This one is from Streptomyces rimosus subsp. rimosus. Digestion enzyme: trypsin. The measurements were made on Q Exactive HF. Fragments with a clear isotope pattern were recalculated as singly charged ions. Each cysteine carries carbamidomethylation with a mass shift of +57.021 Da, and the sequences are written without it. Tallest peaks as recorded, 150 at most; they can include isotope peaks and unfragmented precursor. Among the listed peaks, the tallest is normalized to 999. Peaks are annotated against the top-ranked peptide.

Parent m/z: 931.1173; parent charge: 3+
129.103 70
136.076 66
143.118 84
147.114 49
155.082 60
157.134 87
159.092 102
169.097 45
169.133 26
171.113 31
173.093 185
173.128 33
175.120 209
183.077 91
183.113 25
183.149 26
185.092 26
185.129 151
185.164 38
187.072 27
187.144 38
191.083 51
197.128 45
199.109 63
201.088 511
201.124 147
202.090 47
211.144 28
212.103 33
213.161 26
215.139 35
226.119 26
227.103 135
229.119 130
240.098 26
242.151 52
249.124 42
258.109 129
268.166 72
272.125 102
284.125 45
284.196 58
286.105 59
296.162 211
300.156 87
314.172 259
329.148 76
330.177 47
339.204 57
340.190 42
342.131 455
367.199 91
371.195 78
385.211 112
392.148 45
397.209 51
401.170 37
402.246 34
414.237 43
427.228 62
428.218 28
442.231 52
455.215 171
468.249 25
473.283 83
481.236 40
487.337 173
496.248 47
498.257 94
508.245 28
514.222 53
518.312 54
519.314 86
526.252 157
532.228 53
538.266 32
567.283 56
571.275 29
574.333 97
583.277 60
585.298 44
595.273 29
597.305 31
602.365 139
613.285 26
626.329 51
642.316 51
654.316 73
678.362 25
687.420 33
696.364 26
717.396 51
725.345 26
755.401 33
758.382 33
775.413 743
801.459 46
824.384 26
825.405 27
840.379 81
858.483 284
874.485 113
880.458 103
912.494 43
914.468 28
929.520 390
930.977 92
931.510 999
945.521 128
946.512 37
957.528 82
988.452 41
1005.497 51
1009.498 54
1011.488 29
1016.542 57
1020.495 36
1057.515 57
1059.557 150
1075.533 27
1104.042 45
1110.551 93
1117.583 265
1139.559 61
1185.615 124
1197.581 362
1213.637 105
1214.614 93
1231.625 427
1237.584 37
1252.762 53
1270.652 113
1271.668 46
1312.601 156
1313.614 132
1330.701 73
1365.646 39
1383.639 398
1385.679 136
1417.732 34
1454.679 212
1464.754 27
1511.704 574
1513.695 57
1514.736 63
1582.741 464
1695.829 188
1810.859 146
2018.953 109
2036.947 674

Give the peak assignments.
129.103 y1-18, 136.076 immonium Y, 143.118 internal-GL-28, 147.114 y1, 157.134 internal-AL-28, 171.113 internal-GL, 173.093 a2, 183.077 b2-18, 183.149 internal-LP-28, 185.129 internal-AL, 187.072 internal-AD, 199.109 internal-PE-28, 201.088 b2, 201.124 internal-DL-28, 202.090 b2 M+1, 211.144 internal-LP, 227.103 internal-PE, 229.119 internal-DL, 240.098 internal-EAG-18, 242.151 internal-AGL, 258.109 internal-EAG, 268.166 internal-GLP, 272.125 internal-AEA, 296.162 b3-18, 300.156 internal-DLA, 314.172 b3, 329.148 internal-AEAG, 339.204 internal-AGLP, 340.190 internal-LPE, 342.131 internal-PED, 367.199 b4-18, 371.195 internal-EAGL, 385.211 b4, 397.209 internal-GLPE, 455.215 internal-LPED, 487.337 y4, 496.248 b5-18, 526.252 internal-PEDLA, 567.283 b6-18, 583.277 internal-PEDLAG, 585.298 b6, 602.365 y5, 642.316 b7, 717.396 y6, 755.401 b8, 880.458 y7, 1009.498 y8, 1075.533 y20^2+, 1104.042 y21^2+, 1110.551 y9, 1139.559 y22^2+, 1197.581 y10, 1312.601 y11, 1313.614 y11 M+1, 1365.646 y12-18, 1383.639 y12, 1454.679 y13, 1511.704 y14, 1582.741 y15, 1695.829 y16, 1810.859 y17, 2018.953 y19-18, 2036.947 y19

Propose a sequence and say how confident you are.
EALAEAGLPEDLAGAADSTEYDDALRK (0.99)